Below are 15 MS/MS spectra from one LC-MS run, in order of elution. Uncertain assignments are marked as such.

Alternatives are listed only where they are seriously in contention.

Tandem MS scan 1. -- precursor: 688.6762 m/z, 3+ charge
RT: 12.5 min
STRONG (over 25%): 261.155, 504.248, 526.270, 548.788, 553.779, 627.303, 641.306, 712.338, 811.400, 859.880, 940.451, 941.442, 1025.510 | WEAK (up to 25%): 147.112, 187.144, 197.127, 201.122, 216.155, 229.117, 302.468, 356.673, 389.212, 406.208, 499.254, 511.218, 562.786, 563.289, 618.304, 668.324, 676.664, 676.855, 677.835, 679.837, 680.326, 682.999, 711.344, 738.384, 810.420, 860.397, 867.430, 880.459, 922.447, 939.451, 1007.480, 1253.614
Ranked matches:
- SGQTHKVEGTVEVAN[+0.9840]HQGGK | 98%
Mods: deamidation on N15
Mass error: +1.7 ppm
Cleavages seen: 12 of 19
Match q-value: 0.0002
Peak assignments: 712.338 = y7; 811.400 = y8; 940.451 = y9; 641.306 = y6; 526.270 = y5; 627.303 = b12++; 261.155 = y3; 504.248 = b10-H2O++; 553.779 = b11-H2O++; 1025.510 = b10; 922.447 = y9-H2O; 389.212 = y4; 618.304 = b12-H2O++; 229.117 = internal VE; 738.384 = b7; 682.999 = precursor-NH3+++; 147.112 = y1; 1253.614 = b12; 668.324 = b13-NH3++; 867.430 = b8; 563.289 = b11++ isotope; 511.218 = b5; 1007.480 = b10-H2O; 676.855 = b13++; 406.208 = y8++; 562.786 = b11++; 356.673 = y7++; 201.122 = internal TV

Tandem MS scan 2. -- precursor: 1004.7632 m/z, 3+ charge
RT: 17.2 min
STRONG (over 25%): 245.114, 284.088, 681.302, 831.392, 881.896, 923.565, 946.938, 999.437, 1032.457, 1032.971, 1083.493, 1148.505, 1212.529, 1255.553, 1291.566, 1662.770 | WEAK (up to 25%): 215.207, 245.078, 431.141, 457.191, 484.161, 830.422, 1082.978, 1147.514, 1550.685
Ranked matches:
- EGDEASEETTAETPDANKSKENDEASEK as its M+1 isotope | 90%
Mods: none
Cleavages seen: 7 of 27
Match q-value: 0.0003
Peak assignments: 881.896 = y16++; 1255.553 = y23++; 681.302 = y12-NH3++; 831.392 = y15++; 284.088 = b3-H2O; 1032.457 = y19++; 1147.514 = y21++; 1082.978 = y20++; 245.078 = internal DE; 431.141 = b4; 484.161 = b5-H2O

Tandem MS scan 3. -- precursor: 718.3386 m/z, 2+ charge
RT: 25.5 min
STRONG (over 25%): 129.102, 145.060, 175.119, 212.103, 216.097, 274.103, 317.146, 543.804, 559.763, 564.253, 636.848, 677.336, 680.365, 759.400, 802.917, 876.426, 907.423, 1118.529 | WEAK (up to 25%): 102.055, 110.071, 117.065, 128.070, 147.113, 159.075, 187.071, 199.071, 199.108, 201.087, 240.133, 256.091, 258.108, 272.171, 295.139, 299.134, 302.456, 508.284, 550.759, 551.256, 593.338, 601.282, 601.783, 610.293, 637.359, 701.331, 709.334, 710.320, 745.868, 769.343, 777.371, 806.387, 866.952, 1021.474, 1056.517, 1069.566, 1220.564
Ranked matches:
- TNTPNTELTC[+57.0215]QR as its M+1 isotope | 99%
Mods: carbamidomethylation on C10
Cleavages seen: 8 of 11
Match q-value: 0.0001
Peak assignments: 1118.529 = y9; 216.097 = b2; 677.336 = y5; 559.763 = y9++; 907.423 = y7; 175.119 = y1; 317.146 = b3; 564.253 = y4; 102.055 = Imm-E; 806.387 = y6; 601.783 = y10-NH3++; 610.293 = y10++; 551.256 = y9-NH3++; 601.282 = y10-H2O++; 1021.474 = y8; 299.134 = b3-H2O; 550.759 = y9-H2O++; 709.334 = precursor-NH3++; 199.071 = b2-NH3

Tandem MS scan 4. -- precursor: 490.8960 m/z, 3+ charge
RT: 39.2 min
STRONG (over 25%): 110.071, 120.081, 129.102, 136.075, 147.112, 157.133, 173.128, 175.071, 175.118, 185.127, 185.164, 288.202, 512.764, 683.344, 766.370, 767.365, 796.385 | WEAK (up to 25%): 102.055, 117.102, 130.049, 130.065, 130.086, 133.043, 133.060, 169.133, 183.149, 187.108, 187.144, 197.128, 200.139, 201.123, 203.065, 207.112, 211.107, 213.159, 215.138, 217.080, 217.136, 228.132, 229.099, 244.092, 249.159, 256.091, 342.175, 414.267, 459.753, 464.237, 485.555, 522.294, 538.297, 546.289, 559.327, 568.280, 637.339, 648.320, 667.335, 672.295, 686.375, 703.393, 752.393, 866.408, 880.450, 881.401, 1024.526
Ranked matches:
- DSNEPMLHEELR as its M+1 isotope | 99%
Mods: none
Cleavages seen: 7 of 11
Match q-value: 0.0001
Peak assignments: 288.202 = y2; 175.118 = y1; 512.764 = y8++; 110.071 = Imm-H; 175.071 = a2; 683.344 = y5; 342.175 = y5++; 568.280 = y9-H2O++; 546.289 = y4; 102.055 = Imm-E; 203.065 = b2; 1024.526 = y8; 464.237 = y7++

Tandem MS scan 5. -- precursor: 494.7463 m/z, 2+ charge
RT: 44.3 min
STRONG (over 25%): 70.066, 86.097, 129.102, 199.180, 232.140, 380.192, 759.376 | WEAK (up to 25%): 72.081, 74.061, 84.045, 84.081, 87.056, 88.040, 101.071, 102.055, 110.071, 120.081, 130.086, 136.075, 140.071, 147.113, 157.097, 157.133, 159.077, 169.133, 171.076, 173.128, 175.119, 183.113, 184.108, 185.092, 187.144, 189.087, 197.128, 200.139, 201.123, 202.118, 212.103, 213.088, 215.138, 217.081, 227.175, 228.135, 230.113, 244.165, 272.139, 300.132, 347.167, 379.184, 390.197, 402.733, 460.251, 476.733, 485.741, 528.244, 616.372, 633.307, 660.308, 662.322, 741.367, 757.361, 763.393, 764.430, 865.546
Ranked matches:
- QTPW[+15.9949]LDGR | 75%
- none of these | 25%
Peak assignments: 86.097 = Imm-L/I; 70.066 = Imm-P; 380.192 = y6++; 232.140 = y2; 759.376 = y6; 212.103 = b2-H2O; 460.251 = y4; 202.118 = a2; 175.119 = y1; 230.113 = b2; 347.167 = y3; 88.040 = Imm-D; 101.071 = a1; 662.322 = y5; 300.132 = internal PW[+15.9949]; 84.045 = Imm-Q-NH3; 485.741 = precursor-H2O++; 213.088 = b2-NH3; 272.139 = internal PW[+15.9949]-CO; 74.061 = Imm-T; 528.244 = internal PW[+15.9949]LD; 741.367 = y6-H2O

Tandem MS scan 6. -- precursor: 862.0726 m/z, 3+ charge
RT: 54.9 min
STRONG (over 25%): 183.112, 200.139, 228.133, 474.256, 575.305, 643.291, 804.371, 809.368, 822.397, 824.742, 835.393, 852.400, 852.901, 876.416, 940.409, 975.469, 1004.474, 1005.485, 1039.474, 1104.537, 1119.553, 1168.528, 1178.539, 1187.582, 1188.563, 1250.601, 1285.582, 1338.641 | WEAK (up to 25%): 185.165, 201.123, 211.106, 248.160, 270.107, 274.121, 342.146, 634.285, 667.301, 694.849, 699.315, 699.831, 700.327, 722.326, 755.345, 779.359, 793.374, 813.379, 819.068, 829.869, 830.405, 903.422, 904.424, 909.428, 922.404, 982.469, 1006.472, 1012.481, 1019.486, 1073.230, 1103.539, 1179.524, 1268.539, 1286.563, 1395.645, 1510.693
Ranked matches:
- QVMEEKLNDTNIEVMSM[+15.9949]TPETK as its M+1 isotope | 75%
- QVMEEKLNDTNIEVM[+15.9949]SMTPETK as its M+1 isotope | 15%
Same sequence; the site is what is uncertain.
Peak assignments, assuming the first: 474.256 = y4; 940.409 = y8; 200.139 = a2; 1168.528 = y10; 1039.474 = y9; 228.133 = b2; 809.368 = y7; 876.416 = y8-CH4SO; 575.305 = y5; 1188.563 = b10; 1285.582 = b11-NH3; 1178.539 = y20++; 822.397 = b14++; 643.291 = b11-NH3++; 975.469 = y17-NH3++; 248.160 = y2; 700.327 = b12-NH3++ isotope; 1395.645 = y12; 342.146 = b3-NH3; 699.831 = b12-NH3++; 722.326 = y6; 922.404 = y8-H2O; 211.106 = b2-NH3

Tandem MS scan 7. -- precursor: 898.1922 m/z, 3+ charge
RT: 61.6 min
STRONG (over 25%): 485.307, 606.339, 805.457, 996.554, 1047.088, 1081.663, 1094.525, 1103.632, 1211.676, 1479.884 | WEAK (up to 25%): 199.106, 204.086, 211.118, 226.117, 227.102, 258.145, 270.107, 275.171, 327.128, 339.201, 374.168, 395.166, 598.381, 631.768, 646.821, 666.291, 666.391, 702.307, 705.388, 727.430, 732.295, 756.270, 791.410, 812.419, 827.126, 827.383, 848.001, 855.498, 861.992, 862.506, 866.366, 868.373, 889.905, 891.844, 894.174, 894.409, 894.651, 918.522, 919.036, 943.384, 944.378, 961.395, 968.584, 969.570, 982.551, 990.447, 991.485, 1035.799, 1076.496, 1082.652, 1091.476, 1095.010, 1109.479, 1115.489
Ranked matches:
- ARPLLDKSDSKPTTVLLQEIPLQK as its M+2 isotope | 90%
Mods: none
Cleavages seen: 11 of 23
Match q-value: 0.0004
Peak assignments: 485.307 = y4; 606.339 = b11++; 1103.632 = b20++; 1479.884 = y13; 996.554 = b9; 1211.676 = b11; 1081.663 = y9; 1047.088 = b19++; 805.457 = b15++; 968.584 = y8; 855.498 = y7; 861.992 = b16++; 666.391 = b6; 275.171 = y2; 211.118 = b2-NH3; 727.430 = y6; 918.522 = b17++; 258.145 = y2-NH3; 339.201 = internal PLQ; 598.381 = y5; 982.551 = b18++; 891.844 = precursor-NH3+++; 199.106 = internal PT; 705.388 = b13++; 848.001 = y15++

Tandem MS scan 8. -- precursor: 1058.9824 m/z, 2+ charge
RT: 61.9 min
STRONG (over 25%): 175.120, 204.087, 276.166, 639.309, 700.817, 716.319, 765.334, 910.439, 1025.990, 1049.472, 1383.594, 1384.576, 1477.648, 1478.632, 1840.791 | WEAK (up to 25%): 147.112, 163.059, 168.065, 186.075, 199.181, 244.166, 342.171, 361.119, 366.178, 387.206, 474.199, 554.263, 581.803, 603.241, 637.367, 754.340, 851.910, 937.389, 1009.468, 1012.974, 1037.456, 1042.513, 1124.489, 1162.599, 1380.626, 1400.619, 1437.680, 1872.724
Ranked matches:
- IIC[+57.0215]AEEPFMDRDFSETR as its M+1 isotope | 99%
Mods: carbamidomethylation on C3
Cleavages seen: 8 of 16
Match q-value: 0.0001
Peak assignments: 276.166 = y2; 700.817 = y11++; 639.309 = y5; 1840.791 = b15; 175.120 = y1; 1477.648 = b12; 910.439 = y7; 765.334 = y12++; 1049.472 = precursor-H2O++; 1383.594 = y11-NH3; 754.340 = y6; 1400.619 = y11; 199.181 = a2; 387.206 = b3; 474.199 = internal IC[+57.0215]AE; 361.119 = internal C[+57.0215]AE

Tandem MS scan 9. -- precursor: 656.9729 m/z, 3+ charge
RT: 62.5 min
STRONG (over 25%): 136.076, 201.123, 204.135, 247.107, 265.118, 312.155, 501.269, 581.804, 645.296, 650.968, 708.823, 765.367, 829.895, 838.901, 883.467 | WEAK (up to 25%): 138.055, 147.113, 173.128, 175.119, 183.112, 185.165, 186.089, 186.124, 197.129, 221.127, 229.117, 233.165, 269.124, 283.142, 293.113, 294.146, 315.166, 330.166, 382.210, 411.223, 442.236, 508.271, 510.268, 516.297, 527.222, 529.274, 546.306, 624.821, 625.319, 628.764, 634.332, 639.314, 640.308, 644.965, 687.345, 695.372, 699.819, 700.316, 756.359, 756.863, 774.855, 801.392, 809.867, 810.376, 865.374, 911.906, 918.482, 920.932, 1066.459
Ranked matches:
- EYFINNAVAVDSFKEGK plus a calcium ion in place of two protons (+37.947 Da), site not determined | 40%
- none of these | 60%
Peak assignments: 265.118 = a2; 838.901 = y15++; 650.968 = precursor-H2O+++; 765.367 = y14++; 136.076 = Imm-Y; 708.823 = y13++; 829.895 = y15-H2O++; 204.135 = y2; 700.316 = y13-NH3++; 810.376 = b14-H2O++ isotope; 756.863 = y14-H2O++ isotope; 147.113 = y1; 293.113 = b2; 911.906 = b16++; 699.819 = y13-H2O++; 756.359 = y14-H2O++; 695.372 = y6; 809.867 = b14-H2O++; 186.124 = y2-H2O; 315.166 = y3-H2O

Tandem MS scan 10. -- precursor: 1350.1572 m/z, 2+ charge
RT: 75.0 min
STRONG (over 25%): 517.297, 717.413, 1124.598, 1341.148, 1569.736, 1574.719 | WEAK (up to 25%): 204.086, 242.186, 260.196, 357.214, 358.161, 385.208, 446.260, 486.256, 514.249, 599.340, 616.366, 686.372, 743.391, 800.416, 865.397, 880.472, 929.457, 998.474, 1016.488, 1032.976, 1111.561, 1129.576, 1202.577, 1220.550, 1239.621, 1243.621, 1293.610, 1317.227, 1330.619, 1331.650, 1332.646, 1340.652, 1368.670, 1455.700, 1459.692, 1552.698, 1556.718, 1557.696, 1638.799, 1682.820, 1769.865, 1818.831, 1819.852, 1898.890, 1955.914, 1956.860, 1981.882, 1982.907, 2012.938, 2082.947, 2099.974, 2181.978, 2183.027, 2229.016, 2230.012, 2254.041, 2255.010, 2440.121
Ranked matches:
- IKDLESGGESINSEDPFYTVAGEIK as its M+1 isotope | 99%
Mods: none
Cleavages seen: 20 of 24
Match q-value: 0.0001
Peak assignments: 1124.598 = y10; 1574.719 = b15; 1569.736 = y14; 517.297 = y5; 717.413 = y7; 1341.148 = precursor-NH3++; 1129.576 = b11; 929.457 = b9; 446.260 = y4; 2099.974 = y20; 1769.865 = y16; 616.366 = y6; 1455.700 = y13; 1239.621 = y11; 880.472 = y8; 2012.938 = y19; 1340.652 = precursor-H2O++; 260.196 = y2; 599.340 = b5; 1016.488 = b10; 1243.621 = b12; 357.214 = b3; 2230.012 = y21 isotope; 1459.692 = b14; 1368.670 = y12; 686.372 = b6; 1111.561 = b11-H2O; 1682.820 = y15; 1955.914 = y18; 1981.882 = b18; 743.391 = b7; 2229.016 = y21; 1557.696 = b15-NH3; 486.256 = internal KDLE; 2082.947 = b19; 1818.831 = b17; 1556.718 = b15-H2O; 1552.698 = y14-NH3; 242.186 = b2; 1032.976 = b19-H2O++; 998.474 = b10-H2O; 358.161 = internal DLE; 1898.890 = y17; 800.416 = b8; 1220.550 = y23-NH3++; 2440.121 = y23-NH3

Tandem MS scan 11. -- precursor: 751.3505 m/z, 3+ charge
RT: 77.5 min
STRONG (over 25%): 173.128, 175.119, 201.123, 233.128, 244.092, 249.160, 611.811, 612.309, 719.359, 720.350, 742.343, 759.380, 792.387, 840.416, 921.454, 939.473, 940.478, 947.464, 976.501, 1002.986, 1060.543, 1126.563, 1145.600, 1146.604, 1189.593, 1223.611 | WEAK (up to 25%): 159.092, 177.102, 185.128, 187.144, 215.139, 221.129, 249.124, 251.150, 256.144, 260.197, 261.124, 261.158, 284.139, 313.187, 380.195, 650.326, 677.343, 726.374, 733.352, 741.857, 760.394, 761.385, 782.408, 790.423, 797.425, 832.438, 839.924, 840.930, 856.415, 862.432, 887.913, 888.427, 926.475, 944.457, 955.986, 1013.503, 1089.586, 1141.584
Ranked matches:
- SIFEDGYFM[+15.9949]PDDTKFPAVR as its M+1 isotope | 70%
- none of these | 30%
Peak assignments: 173.128 = a2; 175.119 = y1; 201.123 = b2; 1146.604 = y10 isotope; 1145.600 = y10; 720.350 = y12++; 887.913 = y15++

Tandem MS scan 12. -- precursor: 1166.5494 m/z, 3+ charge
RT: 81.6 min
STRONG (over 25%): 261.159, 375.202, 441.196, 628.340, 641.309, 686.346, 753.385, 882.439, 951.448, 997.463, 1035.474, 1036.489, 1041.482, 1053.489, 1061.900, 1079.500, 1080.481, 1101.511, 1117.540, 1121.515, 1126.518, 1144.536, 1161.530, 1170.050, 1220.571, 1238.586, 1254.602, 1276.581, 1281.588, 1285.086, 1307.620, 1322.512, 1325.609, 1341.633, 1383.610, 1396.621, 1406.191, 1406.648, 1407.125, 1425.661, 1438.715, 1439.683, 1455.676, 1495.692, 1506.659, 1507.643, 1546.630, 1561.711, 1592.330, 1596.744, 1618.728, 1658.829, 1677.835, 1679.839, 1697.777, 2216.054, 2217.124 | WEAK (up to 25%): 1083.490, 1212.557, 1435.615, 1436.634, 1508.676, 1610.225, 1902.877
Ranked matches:
- FINPDVEIETHNYNITTVDHFDEFMNTIK as its M+1 isotope | 99%
Mods: none
Cleavages seen: 18 of 28
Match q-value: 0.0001
Peak assignments: 1561.711 = y26++; 261.159 = b2; 375.202 = b3; 1041.482 = y26+++; 1396.621 = y11; 1281.588 = y10; 1144.536 = y9; 1079.500 = y27+++; 1341.633 = y22++; 1220.571 = y20++; 1285.086 = y21++; 997.463 = y8; 1697.777 = y14; 641.309 = y10++; 882.439 = y7; 1126.518 = y9-H2O; 1455.676 = y24++; 1101.511 = y18++; 1495.692 = y12; 1170.050 = y19++; 1596.744 = y13; 1161.530 = y19-NH3++; 1618.728 = y27++; 441.196 = internal PDVE; 1276.581 = y21-NH3++; 753.385 = y6; 1035.474 = y17-H2O++; 686.346 = b6; 2216.054 = b19; 1610.225 = b27-H2O++

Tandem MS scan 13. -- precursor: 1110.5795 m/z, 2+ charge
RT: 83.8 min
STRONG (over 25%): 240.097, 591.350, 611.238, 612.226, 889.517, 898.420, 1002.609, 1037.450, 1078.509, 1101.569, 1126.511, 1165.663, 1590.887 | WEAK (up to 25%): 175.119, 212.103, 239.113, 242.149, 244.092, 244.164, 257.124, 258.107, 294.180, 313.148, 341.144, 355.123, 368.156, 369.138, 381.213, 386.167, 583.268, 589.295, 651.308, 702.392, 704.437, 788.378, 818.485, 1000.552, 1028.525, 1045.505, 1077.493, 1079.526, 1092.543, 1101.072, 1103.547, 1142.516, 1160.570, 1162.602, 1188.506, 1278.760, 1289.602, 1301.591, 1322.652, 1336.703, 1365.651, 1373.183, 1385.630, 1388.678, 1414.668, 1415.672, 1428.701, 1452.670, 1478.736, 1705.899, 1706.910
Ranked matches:
- QQEQDPTNLYIANLPLSFK as its M+1 isotope | 99%
Mods: none
Cleavages seen: 13 of 18
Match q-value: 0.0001
Peak assignments: 591.350 = y5; 1590.887 = y14; 889.517 = y8; 240.097 = b2-NH3; 611.238 = b5-H2O; 1165.663 = y10; 1002.609 = y9; 1037.450 = b9-NH3; 1101.569 = precursor-NH3++; 612.226 = b5-NH3; 818.485 = y7; 381.213 = y3; 257.124 = b2; 1101.072 = precursor-H2O++; 386.167 = b3; 704.437 = y6; 369.138 = b3-NH3; 1278.760 = y11; 258.107 = internal QE; 1706.910 = y15 isotope; 368.156 = b3-H2O; 1705.899 = y15; 244.092 = internal QD; 239.113 = b2-H2O; 294.180 = y2; 341.144 = internal QDP; 589.295 = internal PTNLY; 313.148 = internal PTN

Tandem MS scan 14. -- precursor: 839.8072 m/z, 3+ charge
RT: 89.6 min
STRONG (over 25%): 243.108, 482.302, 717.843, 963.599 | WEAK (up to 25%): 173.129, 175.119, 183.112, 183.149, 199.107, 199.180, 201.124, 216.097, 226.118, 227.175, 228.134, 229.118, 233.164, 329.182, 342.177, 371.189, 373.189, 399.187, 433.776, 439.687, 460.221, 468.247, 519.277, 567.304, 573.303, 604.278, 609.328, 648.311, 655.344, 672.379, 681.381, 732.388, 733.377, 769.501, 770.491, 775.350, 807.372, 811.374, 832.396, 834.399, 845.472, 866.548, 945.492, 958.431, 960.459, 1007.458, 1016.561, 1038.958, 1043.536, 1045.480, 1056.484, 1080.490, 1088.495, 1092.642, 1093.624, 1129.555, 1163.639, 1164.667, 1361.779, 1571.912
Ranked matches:
- TNIMLVC[+57.0215]LPLPTAEPPPVATLLR as its M+1 isotope | 99%
Mods: carbamidomethylation on C7
Cleavages seen: 13 of 22
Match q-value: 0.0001
Peak assignments: 963.599 = y9; 482.302 = y9++; 399.187 = internal PTAE; 866.548 = y8; 433.776 = y8++; 1361.779 = y13; 216.097 = b2; 329.182 = b3; 769.501 = y7; 175.119 = y1; 1092.642 = y10; 228.134 = internal NI; 945.492 = b8; 672.379 = b6; 609.328 = internal PLPTAE; 573.303 = b5; 832.396 = b7; 227.175 = internal LL; 460.221 = b4; 1571.912 = y15; 199.180 = internal LL-CO; 199.107 = internal PT; 373.189 = internal LVC[+57.0215]; 655.344 = b6-NH3

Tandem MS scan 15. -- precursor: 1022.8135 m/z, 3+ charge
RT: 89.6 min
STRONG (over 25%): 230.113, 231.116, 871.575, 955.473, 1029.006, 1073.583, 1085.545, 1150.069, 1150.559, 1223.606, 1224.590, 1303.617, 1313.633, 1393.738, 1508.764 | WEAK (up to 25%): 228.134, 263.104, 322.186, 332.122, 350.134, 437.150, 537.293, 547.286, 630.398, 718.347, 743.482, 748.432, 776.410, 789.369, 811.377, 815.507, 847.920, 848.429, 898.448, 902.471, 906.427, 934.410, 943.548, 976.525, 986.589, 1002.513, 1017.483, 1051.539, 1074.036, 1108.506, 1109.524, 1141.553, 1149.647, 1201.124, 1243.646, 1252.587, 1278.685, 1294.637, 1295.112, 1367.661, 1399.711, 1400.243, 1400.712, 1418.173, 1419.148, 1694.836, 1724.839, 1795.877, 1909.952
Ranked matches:
- VMTQC[+57.0215]FELFNTWDDEYDKLTQLLR as its M+1 isotope | 95%
Mods: carbamidomethylation on C5
Cleavages seen: 17 of 23
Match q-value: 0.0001
Peak assignments: 1029.006 = y16++; 1085.545 = y17++; 1303.617 = y20++; 1223.606 = y19++; 955.473 = y15++; 231.116 = b2; 1508.764 = y12; 1150.069 = y18++; 230.113 = internal TQ; 1393.738 = y11; 871.575 = y7; 630.398 = y5; 898.448 = y14++; 743.482 = y6; 1694.836 = y13; 1418.173 = y22++; 848.429 = y13++ isotope; 1141.553 = y18-NH3++; 1909.952 = y15; 1795.877 = y14; 986.589 = y8; 1367.661 = y21++; 1149.647 = y9; 847.920 = y13++; 1295.112 = y20-NH3++; 437.150 = internal C[+57.0215]FE

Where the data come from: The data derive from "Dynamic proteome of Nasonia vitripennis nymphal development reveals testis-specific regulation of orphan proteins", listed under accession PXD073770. The specimen is from Nasonia vitripennis. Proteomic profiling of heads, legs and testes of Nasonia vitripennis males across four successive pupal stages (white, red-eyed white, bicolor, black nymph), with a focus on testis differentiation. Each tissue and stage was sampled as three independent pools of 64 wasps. Enzyme: trypsin. The peptides were measured on Q Exactive HF.